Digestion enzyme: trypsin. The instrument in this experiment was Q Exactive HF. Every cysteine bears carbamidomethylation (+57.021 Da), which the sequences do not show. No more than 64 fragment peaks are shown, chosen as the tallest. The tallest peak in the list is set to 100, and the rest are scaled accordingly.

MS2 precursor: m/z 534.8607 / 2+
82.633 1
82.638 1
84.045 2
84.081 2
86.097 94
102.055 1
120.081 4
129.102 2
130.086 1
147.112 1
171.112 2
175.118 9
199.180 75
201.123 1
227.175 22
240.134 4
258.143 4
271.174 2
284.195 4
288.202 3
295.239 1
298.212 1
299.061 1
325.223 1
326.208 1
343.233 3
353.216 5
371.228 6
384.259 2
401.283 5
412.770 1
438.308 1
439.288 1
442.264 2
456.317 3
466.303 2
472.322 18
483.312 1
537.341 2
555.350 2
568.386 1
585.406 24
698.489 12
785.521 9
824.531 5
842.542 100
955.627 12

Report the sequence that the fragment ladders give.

The precursor m/z of 534.8607 at charge 2+ translates to a neutral mass of 1067.707 Da.

Start at 19.018 (water plus a proton) and follow the y series from the C-terminus:
y1 175.118: +156.100 = R
y2 288.202: +113.084 = L/I
y3 401.283: +113.081 = L/I
y4 472.322: +71.039 = A
y5 585.406: +113.084 = L/I
y6 698.489: +113.083 = L/I
y7 785.521: +87.032 = S
y8 842.542: +57.021 = G
y9 955.627: +113.085 = L/I
MH+ - last y ion: 113.09 = L/I

b-ion ladder, read starting at the N-terminus, from a single proton (1.007):
b2 227.175: +226.168 = a gap consistent with L/I + L/I
b3 284.195: +57.020 = G
b4 371.228: +87.033 = S

The peptide assignment is LLGSLLALIR, for which the calculated mass is 1067.707 Da. Telling L from I takes more than these masses.

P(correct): 99%
What each peak is: imm L/I (86.097) | internal LG (171.112) | y_1 (175.118) | a_2 (199.180) | internal SL (201.123) | b_2 (227.175) | internal LGS-H2O (240.134) | internal LGS (258.143) | y_2-NH3 (271.174) | b_3 (284.195) | y_2 (288.202) | internal LLA (298.212) | a_4 (343.233) | b_4-H2O (353.216) | b_4 (371.228) | y_3-NH3 (384.259) | y_3 (401.283) | y_8-H2O++ (412.770) | b_5-H2O (466.303) | y_4 (472.322) | y_5 (585.406) | y_6 (698.489) | y_7 (785.521) | y_8-H2O (824.531) | y_8 (842.542) | y_9 (955.627)